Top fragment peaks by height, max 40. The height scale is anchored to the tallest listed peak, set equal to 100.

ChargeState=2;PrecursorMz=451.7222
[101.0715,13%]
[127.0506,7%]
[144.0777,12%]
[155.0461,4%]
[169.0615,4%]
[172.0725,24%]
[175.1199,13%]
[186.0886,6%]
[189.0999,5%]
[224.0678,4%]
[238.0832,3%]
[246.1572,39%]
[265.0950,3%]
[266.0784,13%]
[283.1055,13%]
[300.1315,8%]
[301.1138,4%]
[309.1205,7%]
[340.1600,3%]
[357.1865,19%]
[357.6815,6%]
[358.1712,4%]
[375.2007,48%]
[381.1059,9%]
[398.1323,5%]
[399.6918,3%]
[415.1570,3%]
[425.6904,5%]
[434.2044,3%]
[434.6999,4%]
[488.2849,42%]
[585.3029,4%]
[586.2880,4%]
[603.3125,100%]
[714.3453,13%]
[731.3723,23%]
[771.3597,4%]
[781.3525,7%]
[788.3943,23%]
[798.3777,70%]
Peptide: NGQDIEAR (high)
Modified residues: none; Elemental formula: C35H59N13O15; Monoisotopic mass: 901.4254 Da; Precursor error: +5.0 ppm; Matched intensity: 73%; Bond coverage: 7 of 7; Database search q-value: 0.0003; Neutral mass: 901.430 Da
Fragment ions: y1 (175.1199); y2 (246.1572); y3 (375.2007); y4 (488.2849); y5 (603.3125); y6 (731.3723); y7 (788.3943); b2 (172.0725); b3 (300.1315); b4 (415.1570); y3-H2O (357.1865); y3-NH3 (358.1712); y5-H2O (585.3029); y5-NH3 (586.2880); y6-NH3 (714.3453); y7-NH3 (771.3597); b2-NH3 (155.0461); b3-NH3 (283.1055); b4-NH3 (398.1323); a2 (144.0777); GQ internal (186.0886); GQD internal (301.1138); imm(Q) (101.0715)

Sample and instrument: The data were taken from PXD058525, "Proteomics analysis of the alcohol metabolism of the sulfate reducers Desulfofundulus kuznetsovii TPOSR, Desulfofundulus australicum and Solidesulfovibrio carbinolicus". Recorded for this sample: material: cells; genotype: wild type; treatment: electron donor: methanol; dose: 20 mM; medium: sulfate basal medium with cobalt and vitamin B12; time: mid-exponential phase. The digestion used trypsin. The instrument was Orbitrap Exploris 480, and the fragmentation method was HCD.